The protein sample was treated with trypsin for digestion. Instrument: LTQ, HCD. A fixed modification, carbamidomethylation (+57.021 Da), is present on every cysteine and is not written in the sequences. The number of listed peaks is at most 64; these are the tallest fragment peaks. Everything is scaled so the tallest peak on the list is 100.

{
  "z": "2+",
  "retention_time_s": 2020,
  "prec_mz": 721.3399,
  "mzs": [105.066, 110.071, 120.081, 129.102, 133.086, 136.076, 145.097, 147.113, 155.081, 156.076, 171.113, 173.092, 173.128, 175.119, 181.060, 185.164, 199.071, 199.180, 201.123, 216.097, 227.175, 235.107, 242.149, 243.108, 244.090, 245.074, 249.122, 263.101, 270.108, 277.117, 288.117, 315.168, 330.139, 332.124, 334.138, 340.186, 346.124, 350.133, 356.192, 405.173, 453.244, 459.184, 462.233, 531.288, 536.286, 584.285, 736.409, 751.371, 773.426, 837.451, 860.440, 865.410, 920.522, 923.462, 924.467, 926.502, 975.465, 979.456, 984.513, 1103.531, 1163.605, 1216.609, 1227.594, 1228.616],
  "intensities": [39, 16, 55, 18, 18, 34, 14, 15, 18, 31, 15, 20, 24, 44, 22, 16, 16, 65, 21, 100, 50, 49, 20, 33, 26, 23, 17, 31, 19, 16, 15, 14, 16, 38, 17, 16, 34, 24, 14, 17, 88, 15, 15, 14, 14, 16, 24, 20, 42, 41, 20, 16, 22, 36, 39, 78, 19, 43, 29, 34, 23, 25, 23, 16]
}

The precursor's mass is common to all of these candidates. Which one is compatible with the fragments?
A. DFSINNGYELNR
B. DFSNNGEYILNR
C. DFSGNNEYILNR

Answer: A, DFSINNGYELNR.

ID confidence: confident
Annotation:
y(1)	175.12
y(4)	531.29
y(6)	751.37
y(7)	865.41
y(8)	979.46
b(2)	263.10
b(3)	350.13
b(3)-H2O	332.12
a(2)	235.11
int(SIN)	315.17
int(FSIN)	462.23
imm. F	120.08
imm. Y	136.08
Probably mixed in: LILGADSPAITESR (2+), giving b(2) 227.18, y(8) 860.44, y(9) 975.47, y(11) 1103.53, y(12) 1216.61